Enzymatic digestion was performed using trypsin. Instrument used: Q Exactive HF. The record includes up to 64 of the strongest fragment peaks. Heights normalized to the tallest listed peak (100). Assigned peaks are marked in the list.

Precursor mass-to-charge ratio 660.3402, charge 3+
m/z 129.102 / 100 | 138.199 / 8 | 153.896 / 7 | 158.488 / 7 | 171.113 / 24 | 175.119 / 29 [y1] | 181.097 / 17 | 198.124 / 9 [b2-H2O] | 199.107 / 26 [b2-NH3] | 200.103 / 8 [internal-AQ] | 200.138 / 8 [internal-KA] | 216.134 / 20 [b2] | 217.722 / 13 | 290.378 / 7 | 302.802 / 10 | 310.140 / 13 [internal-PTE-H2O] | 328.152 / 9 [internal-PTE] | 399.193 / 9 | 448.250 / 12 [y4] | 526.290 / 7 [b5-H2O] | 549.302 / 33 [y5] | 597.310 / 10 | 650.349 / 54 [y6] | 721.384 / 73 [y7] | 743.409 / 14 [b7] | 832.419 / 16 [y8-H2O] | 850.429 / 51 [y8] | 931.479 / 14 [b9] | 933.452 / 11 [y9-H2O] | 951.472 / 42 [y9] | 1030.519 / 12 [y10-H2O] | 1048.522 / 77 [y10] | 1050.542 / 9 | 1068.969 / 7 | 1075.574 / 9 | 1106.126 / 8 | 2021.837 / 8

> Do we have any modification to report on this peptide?
None.

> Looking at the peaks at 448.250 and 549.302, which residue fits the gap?
Gap 101.052: threonine (T), residue mass 101.048.

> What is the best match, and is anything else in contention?
SKAKEAQSTPTEATTSSVR
Assignment confidence: near certain

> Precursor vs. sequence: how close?
By calculation the m/z is 660.3395, which means an error of +1.0 ppm.

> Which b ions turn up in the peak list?
b2, b7 and b9.